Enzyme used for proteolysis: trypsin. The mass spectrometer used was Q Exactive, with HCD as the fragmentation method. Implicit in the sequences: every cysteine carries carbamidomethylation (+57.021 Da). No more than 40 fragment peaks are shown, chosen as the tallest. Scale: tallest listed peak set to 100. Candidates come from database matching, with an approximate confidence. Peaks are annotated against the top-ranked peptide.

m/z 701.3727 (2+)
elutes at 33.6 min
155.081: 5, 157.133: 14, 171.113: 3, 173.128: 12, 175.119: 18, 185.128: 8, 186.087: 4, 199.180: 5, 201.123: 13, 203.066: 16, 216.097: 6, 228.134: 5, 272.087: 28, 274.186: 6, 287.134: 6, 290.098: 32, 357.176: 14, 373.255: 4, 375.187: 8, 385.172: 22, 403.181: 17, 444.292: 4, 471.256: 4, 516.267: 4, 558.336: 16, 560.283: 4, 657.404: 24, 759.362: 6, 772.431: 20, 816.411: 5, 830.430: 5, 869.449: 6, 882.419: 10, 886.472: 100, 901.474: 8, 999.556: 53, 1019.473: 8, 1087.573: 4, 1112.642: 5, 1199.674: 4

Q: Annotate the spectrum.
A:
m/z 175.12: y1+
m/z 274.19: y2+
m/z 373.26: y3+
m/z 444.29: y4+
m/z 558.34: y5+
m/z 657.40: y6+
m/z 772.43: y7+
m/z 886.47: y8+
m/z 999.56: y9+
m/z 1112.64: y10+
m/z 1199.67: y11+
m/z 203.07: b2+
m/z 290.10: b3+
m/z 403.18: b4+
m/z 516.27: b5+
m/z 869.45: y8-NH3+
m/z 272.09: b3-H2O+
m/z 385.17: b4-H2O+
m/z 375.19: a4+
m/z 171.11: int AV
m/z 173.13: int SL-CO
m/z 186.09: int NA
m/z 201.12: int SL
m/z 228.13: int IN

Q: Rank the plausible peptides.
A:
#1 SDSLINDVNAVVR (prob. 99%)

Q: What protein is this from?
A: Protein BOBBER 1 (LOC107775992, A0A1S3YGN1, Nicotiana tabacum), residues 54 to 66.

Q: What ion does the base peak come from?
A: The identity of the m/z 886.472 peak is y8+: the last 8 residues (NDVNAVVR), charge 1+.